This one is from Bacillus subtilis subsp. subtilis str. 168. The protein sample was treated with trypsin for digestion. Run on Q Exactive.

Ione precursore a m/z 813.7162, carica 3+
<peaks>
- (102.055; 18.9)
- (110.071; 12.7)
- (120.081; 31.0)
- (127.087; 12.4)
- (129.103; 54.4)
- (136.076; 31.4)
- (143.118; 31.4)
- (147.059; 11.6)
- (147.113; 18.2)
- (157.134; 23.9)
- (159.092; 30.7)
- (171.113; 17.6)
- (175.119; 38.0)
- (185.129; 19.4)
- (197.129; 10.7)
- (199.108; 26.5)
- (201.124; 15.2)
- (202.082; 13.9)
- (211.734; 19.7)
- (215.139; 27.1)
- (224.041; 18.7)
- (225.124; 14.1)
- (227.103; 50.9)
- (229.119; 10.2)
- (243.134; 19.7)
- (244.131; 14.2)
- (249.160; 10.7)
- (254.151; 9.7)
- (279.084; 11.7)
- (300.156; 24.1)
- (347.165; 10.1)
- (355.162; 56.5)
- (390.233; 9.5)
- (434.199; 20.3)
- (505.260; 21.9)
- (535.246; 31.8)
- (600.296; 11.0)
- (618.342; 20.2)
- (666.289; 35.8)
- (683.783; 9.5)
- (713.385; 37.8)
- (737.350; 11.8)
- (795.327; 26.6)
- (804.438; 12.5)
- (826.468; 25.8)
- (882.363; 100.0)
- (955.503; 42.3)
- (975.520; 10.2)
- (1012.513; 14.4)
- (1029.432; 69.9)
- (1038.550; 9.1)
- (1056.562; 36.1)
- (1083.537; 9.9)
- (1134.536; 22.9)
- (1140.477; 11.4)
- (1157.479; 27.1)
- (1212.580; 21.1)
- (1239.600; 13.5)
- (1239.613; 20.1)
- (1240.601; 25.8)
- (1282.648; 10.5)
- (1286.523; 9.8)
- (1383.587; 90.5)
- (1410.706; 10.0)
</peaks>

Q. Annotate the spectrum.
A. 102.06 [imm(E)]; 120.08 [imm(F)]; 157.13 [internal-AL-CO]; 171.11 [internal-TP-CO]; 175.12 [y1]; 185.13 [internal-AL]; 199.11 [internal-TP]; 201.12 [internal-VE-CO]; 215.14 [internal-LE-CO]; 225.12 [internal-LE-H2O]; 227.10 [internal-PE]; 229.12 [internal-VE]; 243.13 [internal-LE]; 347.17 [y3]; 355.16 [internal-PEQ]; 434.20 [y4]; 535.25 [y5]; 600.30 [b6]; 666.29 [y6]; 683.78 [y12-NH3++]; 713.39 [b7]; 795.33 [y7]; 826.47 [b8]; 882.36 [y8]; 955.50 [b9]; 1029.43 [y9]; 1038.55 [b10-H2O]; 1056.56 [b10]; 1140.48 [y10-NH3]; 1157.48 [y10]; 1282.65 [b12]; 1286.52 [y11]; 1383.59 [y12]; 1410.71 [b13]

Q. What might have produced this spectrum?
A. KVEN(+0.98)GALLETPEQFSEMTSGDR (0.90)

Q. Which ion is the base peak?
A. The peak at m/z 882.363 is assigned to y8, which represents the last 8 residues (SEMTSGDR), charge 1+.

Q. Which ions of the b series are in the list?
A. b6, b7, b8, b9, b10, b12 and b13.